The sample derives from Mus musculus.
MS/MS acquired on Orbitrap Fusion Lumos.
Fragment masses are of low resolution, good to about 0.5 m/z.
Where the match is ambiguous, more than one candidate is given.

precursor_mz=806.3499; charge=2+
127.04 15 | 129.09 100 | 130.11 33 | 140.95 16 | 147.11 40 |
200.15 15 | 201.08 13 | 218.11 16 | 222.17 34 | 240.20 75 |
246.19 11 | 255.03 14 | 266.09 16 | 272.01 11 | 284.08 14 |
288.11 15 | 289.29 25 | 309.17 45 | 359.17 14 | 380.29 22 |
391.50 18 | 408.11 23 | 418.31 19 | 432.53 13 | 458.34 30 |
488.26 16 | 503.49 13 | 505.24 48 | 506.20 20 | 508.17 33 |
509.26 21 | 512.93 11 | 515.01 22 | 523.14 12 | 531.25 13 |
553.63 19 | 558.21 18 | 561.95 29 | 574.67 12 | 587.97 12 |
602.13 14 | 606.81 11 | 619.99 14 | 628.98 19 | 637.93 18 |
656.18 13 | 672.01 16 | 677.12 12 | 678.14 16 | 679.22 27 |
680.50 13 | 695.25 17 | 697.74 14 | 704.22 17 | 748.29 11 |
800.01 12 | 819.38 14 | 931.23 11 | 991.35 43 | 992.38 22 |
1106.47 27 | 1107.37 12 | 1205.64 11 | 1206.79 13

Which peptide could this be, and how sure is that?
(-nh3)-QKS(ph)VDGDDAKSEAAK (high)

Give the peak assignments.
- y1, 147.11
- y2, 218.11
- y3, 289.29
- y4, 418.31
- y5, 505.24
- y8, 819.38
- y10, 991.35
- y11, 1106.47
- y12, 1205.64
- b2, 240.20
- b4, 506.20
- y1-H2O, 129.09
- y2-H2O, 200.15
- y13-H3PO4++, 637.93
- b2-H2O, 222.17
- b3-H3PO4, 309.17
- b7-H3PO4, 695.25
- y5-NH3 or b4-H2O, 488.26
- y10 M+1, 992.38

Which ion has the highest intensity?
m/z 129.09 is y1-H2O: the last residue (K), charge 1+ after loss of water.

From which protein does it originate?
Synaptotagmin-6 (Syt6, Q9R0N8), residues 215 to 229.